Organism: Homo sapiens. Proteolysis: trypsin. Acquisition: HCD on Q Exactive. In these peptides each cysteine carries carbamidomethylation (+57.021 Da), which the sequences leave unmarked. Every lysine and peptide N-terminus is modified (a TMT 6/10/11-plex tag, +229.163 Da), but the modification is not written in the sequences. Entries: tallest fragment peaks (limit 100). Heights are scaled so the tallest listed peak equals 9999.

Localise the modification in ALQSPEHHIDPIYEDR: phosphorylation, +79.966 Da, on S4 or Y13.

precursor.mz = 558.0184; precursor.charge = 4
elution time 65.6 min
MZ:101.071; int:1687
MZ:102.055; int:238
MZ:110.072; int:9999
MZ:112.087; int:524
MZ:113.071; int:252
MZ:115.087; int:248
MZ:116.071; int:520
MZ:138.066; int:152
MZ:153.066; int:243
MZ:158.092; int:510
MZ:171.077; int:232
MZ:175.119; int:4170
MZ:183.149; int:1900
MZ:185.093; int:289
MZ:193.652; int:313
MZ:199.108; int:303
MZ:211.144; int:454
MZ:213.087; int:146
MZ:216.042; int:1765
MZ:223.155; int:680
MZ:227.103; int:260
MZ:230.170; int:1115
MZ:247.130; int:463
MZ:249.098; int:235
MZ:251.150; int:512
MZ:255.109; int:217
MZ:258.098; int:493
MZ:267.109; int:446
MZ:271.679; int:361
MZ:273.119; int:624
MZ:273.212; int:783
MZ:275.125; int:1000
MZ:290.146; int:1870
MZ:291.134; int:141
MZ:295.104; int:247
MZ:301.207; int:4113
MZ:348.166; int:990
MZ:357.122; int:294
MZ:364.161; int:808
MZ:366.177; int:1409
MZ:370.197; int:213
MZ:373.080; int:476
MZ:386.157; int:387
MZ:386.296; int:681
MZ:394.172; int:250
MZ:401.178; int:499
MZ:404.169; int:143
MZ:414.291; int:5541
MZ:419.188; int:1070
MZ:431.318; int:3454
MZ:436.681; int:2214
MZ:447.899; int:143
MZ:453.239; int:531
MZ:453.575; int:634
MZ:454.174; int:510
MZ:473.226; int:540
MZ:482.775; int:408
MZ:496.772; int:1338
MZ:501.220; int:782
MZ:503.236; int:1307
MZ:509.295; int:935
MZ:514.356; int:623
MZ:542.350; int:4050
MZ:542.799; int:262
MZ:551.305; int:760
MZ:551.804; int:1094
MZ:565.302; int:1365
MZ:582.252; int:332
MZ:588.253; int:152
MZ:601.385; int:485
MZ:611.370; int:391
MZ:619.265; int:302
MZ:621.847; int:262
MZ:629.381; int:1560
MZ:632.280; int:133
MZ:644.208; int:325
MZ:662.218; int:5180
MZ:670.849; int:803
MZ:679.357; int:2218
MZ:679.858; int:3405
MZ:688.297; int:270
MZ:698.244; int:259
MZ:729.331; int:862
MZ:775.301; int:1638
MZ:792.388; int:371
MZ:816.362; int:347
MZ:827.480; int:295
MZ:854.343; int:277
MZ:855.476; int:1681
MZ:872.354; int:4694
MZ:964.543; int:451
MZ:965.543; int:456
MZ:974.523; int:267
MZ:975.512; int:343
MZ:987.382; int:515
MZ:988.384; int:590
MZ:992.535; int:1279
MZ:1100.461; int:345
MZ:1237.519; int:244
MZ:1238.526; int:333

Y13 carries the modification: ALQSPEHHIDPIY[Phospho]EDR. Checked against y4 at 662.218, b10^2 at 679.357 and y6 at 872.354: Y13 fits, no fit for S4.

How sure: 99%
Labelled peaks: 101.071 = immonium Q; 102.055 = immonium E; 110.072 = immonium H; 112.087 = immonium R-NH3; 158.092 = y1-NH3; 175.119 = y1; 183.149 = internal-PI-CO; 185.093 = internal-SP; 199.108 = internal-PE-CO; 211.144 = internal-PI; 213.087 = internal-DP; 216.042 = immonium Y(ph); 223.155 = internal-HI-CO; 227.103 = internal-PE; 230.170 = tag ion; 247.130 = internal-HH-CO; 249.098 = internal-EH-H2O; 251.150 = internal-HI; 267.109 = internal-EH; 273.119 = y2-NH3; 273.212 = a1; 275.125 = internal-HH; 290.146 = y2; 301.207 = b1; 357.122 = internal-IY[Phospho]; 364.161 = internal-PEH; 366.177 = internal-HID; 373.080 = internal-Y[Phospho]E; 386.157 = internal-EHH-H2O; 386.296 = a2; 401.178 = y3-H2O; 404.169 = internal-EHH; 414.291 = b2; 419.188 = y3; 436.681 = y6^2; 453.239 = b10^3; 453.575 = b10^3+i; 454.174 = internal-PIY[Phospho]; 496.772 = b7^2; 501.220 = internal-PEHH; 503.236 = internal-HHID; 514.356 = a3; 542.350 = b3; 565.302 = b8^2; 601.385 = a4; 611.370 = b4-H2O; 619.265 = y9^2; 621.847 = b9^2; 629.381 = b4; 644.208 = y4-H2O; 662.218 = y4; 670.849 = b10-NH3^2; 679.357 = b10^2; 679.858 = b10^2+i; 698.244 = internal-PIY[Phospho]ED; 729.331 = internal-PEHHID; 775.301 = y5; 827.480 = a6; 854.343 = y6-H2O; 855.476 = b6; 872.354 = y6; 964.543 = a7; 965.543 = a7+i; 974.523 = b7-H2O; 975.512 = b7-NH3; 987.382 = y7; 988.384 = y7+i; 992.535 = b7; 1100.461 = y8; 1237.519 = y9; 1238.526 = y9+i